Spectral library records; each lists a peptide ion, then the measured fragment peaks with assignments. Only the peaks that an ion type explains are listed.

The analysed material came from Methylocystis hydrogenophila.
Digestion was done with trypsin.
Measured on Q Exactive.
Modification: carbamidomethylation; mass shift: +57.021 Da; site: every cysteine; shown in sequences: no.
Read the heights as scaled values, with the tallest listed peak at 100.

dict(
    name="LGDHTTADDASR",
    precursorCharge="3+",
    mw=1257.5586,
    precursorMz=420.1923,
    peakList=[(110.072,100,"imm(H)"),(175.119,34,"y(1)+"),(239.113,5,"int. HT"),(310.115,27,"int. GDH"),(333.189,36,"y(3)+"),(448.213,21,"y(4)+"),(478.215,21,"y(9)-H2O++"),(487.220,19,"y(9)++"),(535.731,5,"y(10)-H2O++"),(563.244,19,"y(5)+"),(564.240,50,"y(11)-H2O++"),(573.244,40,"y(11)++"),(634.282,26,"y(6)+"),(735.326,35,"y(7)+"),(836.375,58,"y(8)+")]
)
Estimated confidence: confident, 99%